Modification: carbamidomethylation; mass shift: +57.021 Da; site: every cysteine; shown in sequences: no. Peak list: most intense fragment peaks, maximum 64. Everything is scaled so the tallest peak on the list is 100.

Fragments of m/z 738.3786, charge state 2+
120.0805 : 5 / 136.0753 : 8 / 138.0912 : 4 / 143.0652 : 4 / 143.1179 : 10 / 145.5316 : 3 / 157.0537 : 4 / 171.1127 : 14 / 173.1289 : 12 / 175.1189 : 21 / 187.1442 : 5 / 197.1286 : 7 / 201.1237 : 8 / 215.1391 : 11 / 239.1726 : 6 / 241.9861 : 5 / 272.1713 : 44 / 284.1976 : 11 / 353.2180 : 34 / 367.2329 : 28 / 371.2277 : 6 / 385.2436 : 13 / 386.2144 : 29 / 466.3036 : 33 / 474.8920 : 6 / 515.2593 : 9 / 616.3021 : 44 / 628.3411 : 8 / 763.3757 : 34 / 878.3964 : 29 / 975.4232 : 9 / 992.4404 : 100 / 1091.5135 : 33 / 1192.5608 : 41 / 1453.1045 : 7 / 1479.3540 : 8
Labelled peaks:
992.4404: y8
616.3021: y5
272.1713: y2
1192.5608: y10
763.3757: y6
1091.5135: y9
466.3036: b5-H2O
386.2144: y3
878.3964: y7
367.2329: b4-H2O
175.1189: y1
171.1127: b2
385.2436: b4
173.1289: internal TV-CO
215.1391: internal IT
284.1976: b3
143.1179: a2
515.2593: y4
975.4232: y8-NH3
201.1237: internal TV
197.1286: internal IT-H2O
187.1442: internal IT-CO
120.0805: immonium F
Proposed sequence: GLITVNDFTQ[Deamidated]NPR
Confidence: tentative
Not ruled out: GIITVNDFTQ[Deamidated]NPR - tentative; GLITVNDFTQN[Deamidated]PR - doubtful
Measured neutral mass: 1474.743 Da

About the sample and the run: The sample was prepared from Homo sapiens. Note that fragmentation was by HCD.